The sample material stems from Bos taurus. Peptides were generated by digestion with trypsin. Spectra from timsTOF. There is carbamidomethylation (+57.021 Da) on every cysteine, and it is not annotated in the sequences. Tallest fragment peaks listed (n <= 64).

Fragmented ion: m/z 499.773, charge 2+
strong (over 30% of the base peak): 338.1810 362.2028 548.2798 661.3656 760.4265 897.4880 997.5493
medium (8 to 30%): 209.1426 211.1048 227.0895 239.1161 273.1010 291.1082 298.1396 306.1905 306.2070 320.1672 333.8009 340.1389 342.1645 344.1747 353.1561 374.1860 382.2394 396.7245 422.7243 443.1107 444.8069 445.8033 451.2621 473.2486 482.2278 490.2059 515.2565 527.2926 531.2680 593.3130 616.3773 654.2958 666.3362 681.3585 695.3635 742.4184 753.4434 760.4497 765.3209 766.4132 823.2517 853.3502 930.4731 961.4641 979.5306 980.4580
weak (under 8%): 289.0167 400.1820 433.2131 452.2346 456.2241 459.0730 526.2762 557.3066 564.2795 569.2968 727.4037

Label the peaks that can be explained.
- 362.2028: y4+
- 548.2798: y5+
- 661.3656: y6+
- 760.4265: y7+
- 897.4880: y8+
- 239.1161: b2+
- 338.1810: b3+
- 451.2621: b4+
- 742.4184: y7-H2O+
- 320.1672: b3-H2O+

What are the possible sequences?
THVIWGASK - confident

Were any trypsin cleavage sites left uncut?
Zero.

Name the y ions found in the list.
y4, y5, y6, y7 and y8.

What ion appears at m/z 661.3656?
The signal at m/z 661.3656 is annotated y6+: the last 6 residues (IWGASK), charge 1+.

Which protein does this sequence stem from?
1-aminocyclopropane-1-carboxylate synthase homolog (inactive) like (ACCSL, A0AAA9T1J8), residues 524 to 532.